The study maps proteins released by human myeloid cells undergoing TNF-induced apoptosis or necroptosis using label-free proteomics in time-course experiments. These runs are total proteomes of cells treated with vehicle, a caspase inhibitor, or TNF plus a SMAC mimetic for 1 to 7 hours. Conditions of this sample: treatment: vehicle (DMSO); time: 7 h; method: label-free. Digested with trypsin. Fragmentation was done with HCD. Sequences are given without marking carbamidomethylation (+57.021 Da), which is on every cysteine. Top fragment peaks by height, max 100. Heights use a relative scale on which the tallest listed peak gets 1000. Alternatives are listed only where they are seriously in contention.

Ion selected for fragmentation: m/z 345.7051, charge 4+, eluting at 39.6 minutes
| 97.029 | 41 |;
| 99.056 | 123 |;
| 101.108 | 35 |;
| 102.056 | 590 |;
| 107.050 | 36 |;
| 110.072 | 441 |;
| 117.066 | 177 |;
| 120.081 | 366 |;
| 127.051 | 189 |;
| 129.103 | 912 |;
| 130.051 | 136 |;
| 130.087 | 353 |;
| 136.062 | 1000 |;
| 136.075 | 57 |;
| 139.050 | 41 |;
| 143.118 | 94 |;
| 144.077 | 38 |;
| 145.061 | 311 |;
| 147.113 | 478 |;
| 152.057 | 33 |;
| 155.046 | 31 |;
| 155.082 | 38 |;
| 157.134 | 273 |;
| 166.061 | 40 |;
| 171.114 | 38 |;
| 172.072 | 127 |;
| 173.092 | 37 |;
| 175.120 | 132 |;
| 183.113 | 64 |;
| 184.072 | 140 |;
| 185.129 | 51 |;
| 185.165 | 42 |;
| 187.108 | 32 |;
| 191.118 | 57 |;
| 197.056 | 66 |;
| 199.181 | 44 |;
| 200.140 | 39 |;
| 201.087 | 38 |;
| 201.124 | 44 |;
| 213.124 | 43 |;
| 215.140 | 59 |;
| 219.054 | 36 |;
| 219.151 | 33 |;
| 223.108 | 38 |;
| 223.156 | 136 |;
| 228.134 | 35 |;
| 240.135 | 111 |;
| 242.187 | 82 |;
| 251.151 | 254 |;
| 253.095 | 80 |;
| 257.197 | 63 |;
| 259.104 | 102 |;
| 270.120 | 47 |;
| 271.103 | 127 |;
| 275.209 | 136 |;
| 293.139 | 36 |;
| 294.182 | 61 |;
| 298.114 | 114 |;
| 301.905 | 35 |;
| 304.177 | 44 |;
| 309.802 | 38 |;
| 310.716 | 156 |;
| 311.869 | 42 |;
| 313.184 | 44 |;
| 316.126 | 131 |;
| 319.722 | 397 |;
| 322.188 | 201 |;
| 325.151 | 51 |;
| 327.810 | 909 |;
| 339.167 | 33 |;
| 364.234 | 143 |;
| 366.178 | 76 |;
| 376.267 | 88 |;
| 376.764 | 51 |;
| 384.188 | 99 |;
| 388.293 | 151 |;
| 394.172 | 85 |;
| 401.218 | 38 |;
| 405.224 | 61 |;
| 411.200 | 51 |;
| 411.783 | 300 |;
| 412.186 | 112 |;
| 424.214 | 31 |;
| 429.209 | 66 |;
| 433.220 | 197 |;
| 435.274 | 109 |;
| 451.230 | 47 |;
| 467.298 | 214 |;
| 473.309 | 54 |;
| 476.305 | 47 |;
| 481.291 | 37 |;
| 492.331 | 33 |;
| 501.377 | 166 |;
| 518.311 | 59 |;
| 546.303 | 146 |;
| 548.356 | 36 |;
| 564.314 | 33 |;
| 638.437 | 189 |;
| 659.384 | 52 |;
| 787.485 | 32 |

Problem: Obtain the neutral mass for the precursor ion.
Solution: From (m/z − 1.00728) × 4 we get 1378.791 Da.

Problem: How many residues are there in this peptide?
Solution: Peptide length = 13 residues.

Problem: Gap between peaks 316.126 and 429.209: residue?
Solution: The step is 113.083; leucine or isoleucine (L/I) has residue mass 113.084 and matches it.

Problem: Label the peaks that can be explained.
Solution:
y1 +K 147.113
y2 +K 275.209
y3 +I 388.293
y4 +I 501.377
y5 +H 638.437
y5 2+ 319.722
y6 2+ +I 376.267
y7 2+ +A 411.783
y8 2+ +E 476.305
b2 +GS 145.061
b4 +GN 316.126
b5 +L 429.209
y1-H2O 129.103
y1-NH3 130.087
y2-H2O 257.197
y8-H2O 2+ 467.298
b2-H2O 127.051
b3-H2O 184.072
b4-H2O 298.114
b5-H2O 411.200
b5-NH3 412.186
a2 117.066
a5 401.218
int. SGN 259.104
int. AIH 322.188
int. IHI 364.234
int. AIHI 435.274
int. EAIH 451.230
int. HIIK 492.331
immonium K 101.108
immonium E 102.056
immonium H 110.072

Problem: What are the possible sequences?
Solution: GSGNLEAIHIIKK
Chance of being right: 99%
Alternative assignments: none close